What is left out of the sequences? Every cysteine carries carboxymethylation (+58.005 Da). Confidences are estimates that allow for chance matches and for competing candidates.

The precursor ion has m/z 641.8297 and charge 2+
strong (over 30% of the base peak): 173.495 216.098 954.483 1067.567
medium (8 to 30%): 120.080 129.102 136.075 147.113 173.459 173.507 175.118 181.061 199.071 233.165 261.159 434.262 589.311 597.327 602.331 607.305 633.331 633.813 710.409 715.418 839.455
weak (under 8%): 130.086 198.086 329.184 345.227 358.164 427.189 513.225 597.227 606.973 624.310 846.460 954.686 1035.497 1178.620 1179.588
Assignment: SQIDELYSTVK
Chance of being right: 0.99
Runners-up: n/a
Formula: C56H91N13O21
Theoretical neutral mass: 1281.6452 Da
Intensity explained: 56%
Bond coverage: 7 of 10
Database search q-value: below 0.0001
Neutral mass: 1281.645 Da
Ion assignments: 216.10 b2, 1067.57 y9, 954.48 y8, 597.33 y5, 839.46 y7, 434.26 y4, 129.10 y1-H2O, 710.41 y6, 199.07 b2-NH3, 147.11 y1, 136.08 imm Y, 589.31 y10-H2O^2+, 329.18 b3, 427.19 b4-NH3, 130.09 y1-NH3, 358.16 internal-IDE, 198.09 b2-H2O

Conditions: Species sampled: Sus scrofa. Conditions of this sample: material: vocal fold; treatment: decellularized. The proteins had been digested by trypsin. Recorded on Orbitrap Fusion.